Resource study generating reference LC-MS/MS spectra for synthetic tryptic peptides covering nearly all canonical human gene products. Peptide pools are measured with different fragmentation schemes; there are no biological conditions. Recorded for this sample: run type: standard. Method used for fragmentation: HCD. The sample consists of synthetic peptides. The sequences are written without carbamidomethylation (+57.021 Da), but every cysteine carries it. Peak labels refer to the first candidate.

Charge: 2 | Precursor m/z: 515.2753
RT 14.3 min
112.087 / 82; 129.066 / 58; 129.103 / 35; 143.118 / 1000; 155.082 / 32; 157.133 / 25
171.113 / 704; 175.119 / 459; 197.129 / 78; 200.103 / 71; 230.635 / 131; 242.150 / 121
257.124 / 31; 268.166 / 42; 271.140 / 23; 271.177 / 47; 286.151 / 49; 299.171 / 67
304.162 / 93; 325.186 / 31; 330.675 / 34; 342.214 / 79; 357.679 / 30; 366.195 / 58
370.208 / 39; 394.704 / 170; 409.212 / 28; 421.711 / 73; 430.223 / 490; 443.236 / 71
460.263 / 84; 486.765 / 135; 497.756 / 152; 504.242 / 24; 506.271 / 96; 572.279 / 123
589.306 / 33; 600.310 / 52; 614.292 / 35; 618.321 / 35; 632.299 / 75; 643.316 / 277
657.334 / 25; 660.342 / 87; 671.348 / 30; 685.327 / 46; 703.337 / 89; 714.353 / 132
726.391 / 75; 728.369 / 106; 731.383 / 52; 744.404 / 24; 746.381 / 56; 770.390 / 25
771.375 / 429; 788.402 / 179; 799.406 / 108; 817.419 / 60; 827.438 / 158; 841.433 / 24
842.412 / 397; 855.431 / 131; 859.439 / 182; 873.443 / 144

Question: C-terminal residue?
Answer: Arginine, R.

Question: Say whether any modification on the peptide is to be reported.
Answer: No.

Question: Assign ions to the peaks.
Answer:
ion	m/z
R-NH3 immonium	112.087
int(AG)	129.066
a2	143.118
b2	171.113
y1	175.119
int(AGA)	200.103
b3	242.150
int(AGAA)	271.140
a4	271.177
y2-H2O	286.151
b4	299.171
y2	304.162
y5(2+)	330.675
a5	342.214
y6-NH3(2+)	357.679
y6(2+)	366.195
b5	370.208
y7(2+)	394.704
y8-NH3(2+)	421.711
y8(2+)	430.223
y3-NH3	443.236
y3	460.263
y9(2+)	486.765
p-H2O(2+)	506.271
y4-NH3	572.279
y4	589.306
y5-NH3	643.316
y5	660.342
y6-NH3	714.353
b8	726.391
y6	731.383
y7-H2O	770.390
y7-NH3	771.375
y7	788.402
a9	827.438
y8-H2O	841.433
y8-NH3	842.412
b9	855.431
y8	859.439

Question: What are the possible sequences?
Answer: GLAGAAERER
Estimated probability: 99%

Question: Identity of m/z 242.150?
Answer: The annotation at m/z 242.150 is b3, which stands for the first 3 residues (GLA), charge 1+.

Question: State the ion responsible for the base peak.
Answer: The ion at m/z 143.118 is a2, corresponding to the first 2 residues (GL), charge 1+, minus CO.